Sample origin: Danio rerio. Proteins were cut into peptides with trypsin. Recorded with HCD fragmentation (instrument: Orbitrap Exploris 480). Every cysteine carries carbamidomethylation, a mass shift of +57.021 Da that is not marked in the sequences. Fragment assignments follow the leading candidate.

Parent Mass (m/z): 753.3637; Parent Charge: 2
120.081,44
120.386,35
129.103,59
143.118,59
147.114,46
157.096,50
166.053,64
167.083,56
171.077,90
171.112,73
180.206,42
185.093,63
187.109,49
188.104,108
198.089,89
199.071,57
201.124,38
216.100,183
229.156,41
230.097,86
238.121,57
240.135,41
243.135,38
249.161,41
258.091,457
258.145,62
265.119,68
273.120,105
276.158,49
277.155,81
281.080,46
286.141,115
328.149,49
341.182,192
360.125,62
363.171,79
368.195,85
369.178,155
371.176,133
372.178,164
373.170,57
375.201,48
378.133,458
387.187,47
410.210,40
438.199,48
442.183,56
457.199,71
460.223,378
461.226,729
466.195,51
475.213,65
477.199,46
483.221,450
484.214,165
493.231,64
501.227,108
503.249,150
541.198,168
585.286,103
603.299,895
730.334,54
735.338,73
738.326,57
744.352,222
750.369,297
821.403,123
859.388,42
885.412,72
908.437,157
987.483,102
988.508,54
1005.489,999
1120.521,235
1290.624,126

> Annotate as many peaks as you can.
147.11 y1, 276.16 y2, 603.30 y5, 750.37 y6, 821.40 y7, 908.44 y8, 1005.49 y9, 503.25 y9++, 1120.52 y10, 1290.62 y12, 216.10 b2, 273.12 b3, 501.23 b5, 129.10 y1-H2O, 258.15 y2-H2O, 387.19 y3-H2O, 585.29 y5-H2O, 987.48 y9-H2O, 198.09 b2-H2O, 199.07 b2-NH3, 368.20 b4-H2O, 369.18 b4-NH3, 483.22 b5-H2O, 885.41 b9-H2O, 188.10 a2, 744.35 precursor-H2O++, 143.12 int GL-CO, 157.10 int PS-CO, 167.08 int PS-H2O, 171.11 int GL, 185.09 int PS, 286.14 int GLD, 328.15 int PTE, 373.17 int SGLD, 120.08 Imm-F

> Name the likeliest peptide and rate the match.
QSGLDPSAFPTEEK - high